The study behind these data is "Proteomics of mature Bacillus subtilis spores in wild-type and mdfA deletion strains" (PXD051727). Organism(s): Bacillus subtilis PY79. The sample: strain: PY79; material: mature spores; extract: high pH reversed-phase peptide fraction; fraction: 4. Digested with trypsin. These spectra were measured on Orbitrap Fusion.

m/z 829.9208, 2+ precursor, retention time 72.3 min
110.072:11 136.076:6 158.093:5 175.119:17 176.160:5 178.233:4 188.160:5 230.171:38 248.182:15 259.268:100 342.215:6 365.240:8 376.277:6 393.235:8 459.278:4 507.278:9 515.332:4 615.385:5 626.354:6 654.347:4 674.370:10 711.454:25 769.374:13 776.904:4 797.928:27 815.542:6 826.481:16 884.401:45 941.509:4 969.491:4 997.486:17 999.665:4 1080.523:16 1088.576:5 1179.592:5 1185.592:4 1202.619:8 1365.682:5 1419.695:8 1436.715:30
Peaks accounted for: 175.119 y(1), 515.332 y(4), 393.235 b(1), 507.278 b(2), 654.347 b(3), 769.374 b(4), 884.401 b(5), 997.486 b(6), 158.093 y(1)-NH3, 711.454 y(6)-CH4SO, 826.481 y(7)-CH4SO, 941.509 y(8)-CH4SO, 1088.576 y(9)-CH4SO, 1202.619 y(10)-CH4SO, 1080.523 b(7)-CH4SO, 1179.592 b(8)-CH4SO, 365.240 a(1), 626.354 a(3), 969.491 a(6), 797.928 parent-CH4SO 2+, 136.076 immonium Y, 230.171 tag ion
Possible sequences: {"(tmt)-YNFDDLM(ox)VQLR": "99%"}
Monoisotopic mass: 1657.8337 Da
Precursor error: -4.0 ppm
Cleavages seen: 8 of 10
From protein: UPF0702 transmembrane protein YrbG (yrbG, O32050)
Neutral mass: 1657.827 Da
Order not shown by the fragments: V8-L10